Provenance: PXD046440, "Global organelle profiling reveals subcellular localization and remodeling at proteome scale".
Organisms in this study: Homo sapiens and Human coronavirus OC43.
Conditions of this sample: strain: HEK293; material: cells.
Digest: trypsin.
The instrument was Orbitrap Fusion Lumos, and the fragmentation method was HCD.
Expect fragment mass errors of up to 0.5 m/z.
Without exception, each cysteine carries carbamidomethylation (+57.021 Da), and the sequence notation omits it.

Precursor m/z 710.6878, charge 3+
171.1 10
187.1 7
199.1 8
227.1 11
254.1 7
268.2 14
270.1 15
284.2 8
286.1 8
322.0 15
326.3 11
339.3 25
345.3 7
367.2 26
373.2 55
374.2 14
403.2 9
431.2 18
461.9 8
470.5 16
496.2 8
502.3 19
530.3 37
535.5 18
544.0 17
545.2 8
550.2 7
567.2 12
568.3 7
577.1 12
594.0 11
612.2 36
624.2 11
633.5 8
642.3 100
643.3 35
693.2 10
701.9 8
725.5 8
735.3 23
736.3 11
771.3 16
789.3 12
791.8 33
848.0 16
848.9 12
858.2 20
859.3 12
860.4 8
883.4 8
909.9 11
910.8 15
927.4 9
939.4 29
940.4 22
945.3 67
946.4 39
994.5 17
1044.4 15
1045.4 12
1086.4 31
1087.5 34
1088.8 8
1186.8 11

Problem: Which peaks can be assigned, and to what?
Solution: 373.2 y3+; 187.1 y3++; 642.3 y6+; 771.3 y7+; 858.2 y8+; 945.3 y9+; 1044.4 y10+; 339.3 b3+; 227.1 b4++; 567.2 b5+; 284.2 b5++; 735.3 b7+; 939.4 b9+; 470.5 b9++; 1086.4 b10+; 544.0 b10++; 624.2 y6-H2O+; 550.2 b5-NH3+; 374.2 y3+ 13C; 643.3 y6+ 13C; 736.3 b7+ 13C; 859.3 y8+ 13C; 940.4 b9+ 13C; 946.4 y9+ 13C; 1045.4 y10+ 13C

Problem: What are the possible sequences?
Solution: KLPNNPAFGFVSSEPGDPEK
Est. probability: 99%

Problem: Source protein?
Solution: Microtubule cross-linking factor 2 (MTCL2, O94964, Homo sapiens), residues 1190 to 1209.

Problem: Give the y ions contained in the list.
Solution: y3, y6, y7, y8, y9 and y10.